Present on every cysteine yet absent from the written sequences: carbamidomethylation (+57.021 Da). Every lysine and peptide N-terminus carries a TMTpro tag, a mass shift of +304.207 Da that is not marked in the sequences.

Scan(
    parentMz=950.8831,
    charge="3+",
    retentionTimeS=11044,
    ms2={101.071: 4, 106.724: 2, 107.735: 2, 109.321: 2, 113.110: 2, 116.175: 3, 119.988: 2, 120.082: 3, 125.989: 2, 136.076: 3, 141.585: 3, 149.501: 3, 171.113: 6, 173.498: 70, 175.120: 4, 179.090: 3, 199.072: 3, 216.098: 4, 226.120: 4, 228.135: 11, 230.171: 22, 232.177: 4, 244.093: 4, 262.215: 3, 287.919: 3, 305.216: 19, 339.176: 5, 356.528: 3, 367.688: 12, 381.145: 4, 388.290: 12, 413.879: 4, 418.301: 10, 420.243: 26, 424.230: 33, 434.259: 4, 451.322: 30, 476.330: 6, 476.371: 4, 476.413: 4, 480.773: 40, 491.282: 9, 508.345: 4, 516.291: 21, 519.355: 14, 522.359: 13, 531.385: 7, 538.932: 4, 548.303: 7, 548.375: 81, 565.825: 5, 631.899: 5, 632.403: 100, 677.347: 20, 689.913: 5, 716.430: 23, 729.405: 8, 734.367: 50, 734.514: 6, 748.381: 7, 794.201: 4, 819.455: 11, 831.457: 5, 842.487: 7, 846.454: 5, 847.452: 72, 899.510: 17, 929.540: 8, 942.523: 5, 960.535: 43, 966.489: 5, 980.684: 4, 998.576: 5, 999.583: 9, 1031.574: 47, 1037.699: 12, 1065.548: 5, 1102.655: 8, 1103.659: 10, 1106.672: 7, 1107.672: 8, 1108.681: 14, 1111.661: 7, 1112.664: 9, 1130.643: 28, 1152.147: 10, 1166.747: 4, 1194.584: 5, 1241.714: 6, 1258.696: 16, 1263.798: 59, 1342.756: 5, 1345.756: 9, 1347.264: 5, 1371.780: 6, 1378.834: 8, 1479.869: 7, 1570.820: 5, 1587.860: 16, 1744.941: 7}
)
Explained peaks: 101.07 -> imm(Q), 171.11 -> int GL, 228.14 -> int VQ, 244.09 -> int GEG, 305.22 -> whole tag, 420.24 -> b1, 451.32 -> y1, 491.28 -> b2, 519.36 -> y4^2, 548.30 -> b3, 548.38 -> y2, 632.40 -> y6^2, 677.35 -> b4, 689.91 -> y7^2, 716.43 -> int PEGK, 734.37 -> b5, 819.46 -> a6, 847.45 -> b6, 942.52 -> b7-18, 960.54 -> b7, 980.68 -> y3, 1031.57 -> b8, 1037.70 -> y4, 1102.66 -> a9, 1103.66 -> a9+i, 1130.64 -> b9, 1152.15 -> b17^2, 1166.75 -> y5, 1258.70 -> b10, 1263.80 -> y6, 1371.78 -> b11, 1378.83 -> y7, 1479.87 -> y8, 1587.86 -> b13
Proposed sequence: DAGEGLLAVQITDPEGKPK
Conf.: 0.99
Calculated monoisotopic mass: 2849.6320 Da
Intensity explained: 60%
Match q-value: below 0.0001
Protein: Filamin-A (Flna, Q8BTM8)
Order not fixed by the main ion series: none

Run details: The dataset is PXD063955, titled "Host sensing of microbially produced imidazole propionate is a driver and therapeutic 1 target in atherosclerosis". Sample organism: Mus musculus. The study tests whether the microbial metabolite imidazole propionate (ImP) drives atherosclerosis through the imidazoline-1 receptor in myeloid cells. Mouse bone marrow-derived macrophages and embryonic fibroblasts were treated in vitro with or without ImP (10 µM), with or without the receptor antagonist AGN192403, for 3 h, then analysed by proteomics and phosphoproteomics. The protease used was trypsin. Data were collected with HCD fragmentation on Orbitrap Fusion.